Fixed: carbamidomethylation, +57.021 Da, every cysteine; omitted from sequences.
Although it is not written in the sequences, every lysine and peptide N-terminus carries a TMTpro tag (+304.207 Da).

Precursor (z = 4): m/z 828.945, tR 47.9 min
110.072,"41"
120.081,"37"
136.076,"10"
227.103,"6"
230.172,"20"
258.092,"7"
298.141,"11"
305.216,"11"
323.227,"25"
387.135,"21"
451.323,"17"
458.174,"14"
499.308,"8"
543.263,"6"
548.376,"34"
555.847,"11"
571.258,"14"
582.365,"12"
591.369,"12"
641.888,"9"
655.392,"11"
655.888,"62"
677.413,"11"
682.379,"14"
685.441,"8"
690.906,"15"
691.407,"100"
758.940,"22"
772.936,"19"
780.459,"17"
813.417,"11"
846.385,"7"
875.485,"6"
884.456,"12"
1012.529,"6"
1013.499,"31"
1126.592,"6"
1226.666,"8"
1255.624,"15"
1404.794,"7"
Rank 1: EFTMAEIEHFVDPTEKDHPK
Certainty: 99%
Mods: only the fixed ones; Formula: C131[13C]21H233N29[15N]6O44S; Calculated mass: 3311.7318 Da; Explained intensity: 36%; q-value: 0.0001; Protein's organism: Mus musculus; Stretches of unproven order: E1-T3, H9-D12, P13-D17
Peaks accounted for: immonium H 110.072; immonium F 120.081; y2 548.376; b6 1013.499; y1 451.323; y8^2 780.459; b8 1255.624; b3 682.379; b5 884.456; intact tag 305.216; b4 813.417; y3 685.441; b7 1126.592; internal PTEKD 875.485

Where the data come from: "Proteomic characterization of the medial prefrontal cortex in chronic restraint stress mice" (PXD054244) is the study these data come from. The analysed material came from Mus musculus. Protein digestion was performed with trypsin. Spectra were acquired on Orbitrap Fusion Lumos.